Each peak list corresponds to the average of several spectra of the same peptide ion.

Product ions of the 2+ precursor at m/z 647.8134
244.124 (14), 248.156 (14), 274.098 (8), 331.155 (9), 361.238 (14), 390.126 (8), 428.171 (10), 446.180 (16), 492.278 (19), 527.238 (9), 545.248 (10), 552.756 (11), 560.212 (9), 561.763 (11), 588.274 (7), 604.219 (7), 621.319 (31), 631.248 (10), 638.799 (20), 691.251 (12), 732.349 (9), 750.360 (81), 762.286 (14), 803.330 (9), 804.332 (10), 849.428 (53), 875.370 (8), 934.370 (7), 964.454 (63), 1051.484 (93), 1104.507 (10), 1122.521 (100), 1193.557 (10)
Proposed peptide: TAASDVEEMITK - 0.99
PTMs: none
From protein: Small ribosomal subunit protein uS15 (RPS13, Q05761)
Species: Zea mays
Annotated peaks: 244.124 (b3), 248.156 (y2), 274.098 (internal-ASD), 331.155 (b4), 361.238 (y3), 390.126 (internal-EEM), 428.171 (b5-H2O), 446.180 (b5), 492.278 (y4), 527.238 (b6-H2O), 545.248 (b6), 552.756 (y10-H2O++), 561.763 (y10++), 588.274 (y11-H2O++), 621.319 (y5), 638.799 (prec-H2O++), 732.349 (y6-H2O), 750.360 (y6), 803.330 (b8), 849.428 (y7), 934.370 (b9), 964.454 (y8), 1051.484 (y9), 1104.507 (y10-H2O), 1122.521 (y10), 1193.557 (y11)

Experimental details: Sample species: Zea mays. Frag. method: CID.